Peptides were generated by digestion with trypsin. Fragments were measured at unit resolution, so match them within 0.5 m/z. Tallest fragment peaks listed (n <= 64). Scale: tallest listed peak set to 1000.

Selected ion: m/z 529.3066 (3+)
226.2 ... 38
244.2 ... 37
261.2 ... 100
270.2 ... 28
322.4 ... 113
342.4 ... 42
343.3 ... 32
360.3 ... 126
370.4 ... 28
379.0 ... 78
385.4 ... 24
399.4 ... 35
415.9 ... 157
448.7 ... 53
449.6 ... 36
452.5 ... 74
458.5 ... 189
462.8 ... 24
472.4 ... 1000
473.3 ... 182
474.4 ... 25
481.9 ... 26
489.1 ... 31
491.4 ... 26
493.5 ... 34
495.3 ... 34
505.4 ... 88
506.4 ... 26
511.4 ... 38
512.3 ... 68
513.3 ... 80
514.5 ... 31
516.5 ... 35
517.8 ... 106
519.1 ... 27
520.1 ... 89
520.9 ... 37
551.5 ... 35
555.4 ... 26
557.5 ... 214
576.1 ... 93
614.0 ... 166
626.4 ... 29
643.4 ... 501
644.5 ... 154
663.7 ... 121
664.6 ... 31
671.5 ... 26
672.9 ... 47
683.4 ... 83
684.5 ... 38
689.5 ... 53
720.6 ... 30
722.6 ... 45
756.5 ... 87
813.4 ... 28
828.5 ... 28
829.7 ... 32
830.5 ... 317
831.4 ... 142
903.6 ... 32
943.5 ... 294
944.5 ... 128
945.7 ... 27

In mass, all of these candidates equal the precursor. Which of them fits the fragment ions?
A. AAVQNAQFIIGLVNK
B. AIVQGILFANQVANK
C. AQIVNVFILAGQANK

AAVQNAQFIIGLVNK, candidate A. In terms of matched b and y ions, the counts are 18 for A, 2 for B and 2 for C.

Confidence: confident
Peak identities: 472.4 b9(2+), 643.4 y6, 830.5 b8, 943.5 b9, 557.5 b11(2+), 473.3 y4, 614.0 b12(2+), 415.9 b8(2+), 644.5 y6 iso1, 831.4 b8 iso1, 944.5 b9 iso1, 360.3 y3, 663.7 b13(2+), 322.4 y6(2+), 261.2 y2, 520.1 b10-H2O(2+), 756.5 y7, 683.4 b7, 513.3 y5-NH3, 379.0 y7(2+), 512.3 y5-H2O, 672.9 y12(2+), 722.6 y13(2+), 684.5 b7 iso1, 244.2 y2-NH3, 516.5 y9(2+), 903.6 y8, 626.4 y6-NH3, 555.4 b6, 474.4 y4 iso1